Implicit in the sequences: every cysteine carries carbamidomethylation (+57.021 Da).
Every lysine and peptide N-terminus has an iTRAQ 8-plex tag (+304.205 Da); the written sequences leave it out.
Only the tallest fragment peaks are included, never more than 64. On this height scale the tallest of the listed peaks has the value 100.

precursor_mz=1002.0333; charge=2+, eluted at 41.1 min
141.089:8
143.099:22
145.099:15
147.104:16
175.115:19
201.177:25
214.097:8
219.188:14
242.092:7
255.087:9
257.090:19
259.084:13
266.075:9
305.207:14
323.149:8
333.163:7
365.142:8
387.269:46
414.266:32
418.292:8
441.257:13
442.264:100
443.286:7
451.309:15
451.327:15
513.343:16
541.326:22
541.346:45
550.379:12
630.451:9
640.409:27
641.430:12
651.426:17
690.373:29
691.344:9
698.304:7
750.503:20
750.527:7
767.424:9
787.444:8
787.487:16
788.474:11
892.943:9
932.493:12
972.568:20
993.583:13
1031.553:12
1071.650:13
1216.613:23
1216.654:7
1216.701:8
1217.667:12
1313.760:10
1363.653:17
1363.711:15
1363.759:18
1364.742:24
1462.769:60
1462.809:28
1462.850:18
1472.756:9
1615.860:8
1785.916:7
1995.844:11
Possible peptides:
  HVVFGQVLEGMDIVR (prob. 99%)
Formula: C83[13C]7H147N24[15N]O24S; Calculated mass: 2002.0977 Da; Error: -22.8 ppm; Intensity explained: 39%; Cleavages seen: 8 of 14
Peak assignments:
387.269 → y3
442.264 → b1
513.343 → a2
541.346 → b2
640.409 → b3
690.373 → y6
787.487 → b4
932.493 → y8
972.568 → b6
1031.553 → y9
1071.650 → b7
1216.654 → y11
1313.760 → b9
1363.711 → y12
1462.769 → y13

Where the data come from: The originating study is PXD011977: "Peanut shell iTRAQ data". The sample derives from Arachis hypogaea. Recorded for this sample: run type: fraction series; material: shell; extract: high-pH reversed-phase peptide fraction; itraq channels: mixed treatment conditions. Proteins were cut into peptides with trypsin. Recorded on TripleTOF 5600.